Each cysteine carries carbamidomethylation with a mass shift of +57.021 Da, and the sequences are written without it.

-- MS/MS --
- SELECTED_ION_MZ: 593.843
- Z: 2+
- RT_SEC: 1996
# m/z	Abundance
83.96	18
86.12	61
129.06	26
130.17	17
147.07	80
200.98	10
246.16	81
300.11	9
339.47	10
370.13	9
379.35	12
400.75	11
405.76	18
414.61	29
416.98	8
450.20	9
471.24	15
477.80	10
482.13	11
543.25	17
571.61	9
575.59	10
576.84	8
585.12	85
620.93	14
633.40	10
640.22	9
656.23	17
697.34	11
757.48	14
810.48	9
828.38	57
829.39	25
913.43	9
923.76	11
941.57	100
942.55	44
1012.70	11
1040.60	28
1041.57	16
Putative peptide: QREEITAIVK
Confidence in the match: high
PTMs: none
Formula: C51H91N15O17
Calculated monoisotopic mass: 1185.6717 Da
Intensity explained: 70%
Bond coverage: 6 of 9
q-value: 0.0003
From protein: Arf-GAP with Rho-GAP domain, ANK repeat and PH domain-containing protein 1 (ARAP1, Q96P48)
Measured neutral mass: 1185.671 Da
Order taken from the database: Q1-E4
Marked peaks: y1 (147.07) | y2 (246.16) | b4 (543.25) | b5 (656.23) | b6 (757.48) | b6²⁺ (379.35) | b7 (828.38) | b8 (941.57) | b8²⁺ (471.24) | b9 (1040.60) | y1-H2O (129.06) | b7-H2O (810.48) | parent-H2O²⁺ (585.12) | imm L/I (86.12) | b7 isotope (829.39) | b8 isotope (942.55)

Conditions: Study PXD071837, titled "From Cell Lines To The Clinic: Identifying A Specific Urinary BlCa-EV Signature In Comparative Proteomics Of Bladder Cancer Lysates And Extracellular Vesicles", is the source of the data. Derived from Homo sapiens. Enzyme: trypsin. Note that the data were acquired on Orbitrap Eclipse with HCD fragmentation. Fragments were measured at unit resolution, so match them within 0.5 m/z.